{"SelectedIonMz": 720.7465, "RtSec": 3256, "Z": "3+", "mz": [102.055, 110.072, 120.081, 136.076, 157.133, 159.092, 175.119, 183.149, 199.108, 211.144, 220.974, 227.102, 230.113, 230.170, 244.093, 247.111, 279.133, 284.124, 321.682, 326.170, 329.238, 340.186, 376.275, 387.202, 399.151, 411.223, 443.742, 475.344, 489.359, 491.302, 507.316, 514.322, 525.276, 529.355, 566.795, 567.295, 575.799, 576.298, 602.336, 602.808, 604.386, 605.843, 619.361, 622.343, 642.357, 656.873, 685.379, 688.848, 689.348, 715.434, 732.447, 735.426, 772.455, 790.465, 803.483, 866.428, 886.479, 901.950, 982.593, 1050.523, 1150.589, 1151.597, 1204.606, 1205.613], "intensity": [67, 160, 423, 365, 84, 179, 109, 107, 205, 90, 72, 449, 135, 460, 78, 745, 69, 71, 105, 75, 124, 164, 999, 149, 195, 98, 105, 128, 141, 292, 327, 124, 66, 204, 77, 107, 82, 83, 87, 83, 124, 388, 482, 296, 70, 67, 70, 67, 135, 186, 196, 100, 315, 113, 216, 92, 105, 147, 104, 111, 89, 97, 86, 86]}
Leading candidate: [TMT6plex]-VTVWGPLGNGFAIQDK[TMT6plex] (99%)
PTMs: a TMT 6/10/11-plex tag on the N-terminus and a TMT 6/10/11-plex tag on K16
Calculated monoisotopic mass: 2159.2145 Da
Mass error: +1.5 ppm
Source protein: Dihydroorotate dehydrogenase electron transfer subunit (DQK91_20005, A0A6P1ZAX2)
Location: 105-120
Order not fixed by the main ion series: T2-V3, P6-L7, G8-F11
Marked peaks:
* 376.28 = y1 +K[TMT6plex]
* 491.30 = y2 +D
* 619.36 = y3 +Q
* 732.45 = y4 +I
* 803.48 = y5 +A
* 329.24 = b1 +[TMT6plex]-V
* 529.36 = b3 +TV
* 715.43 = b4 +W
* 772.46 = b5 +G
* 982.59 = b7 +PL
* 602.34 = y3-NH3
* 387.20 = internal TVW
* 120.08 = Imm-F
* 159.09 = Imm-W
* 230.17 = tag ion

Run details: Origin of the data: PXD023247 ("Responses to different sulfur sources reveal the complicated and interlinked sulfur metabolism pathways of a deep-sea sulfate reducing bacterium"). Species of origin: Oceanidesulfovibrio marinus. Sample details: run type: fraction series; strain: CS1; material: cells. The protein sample was treated with trypsin for digestion. Spectra were recorded on Q Exactive Plus using HCD fragmentation.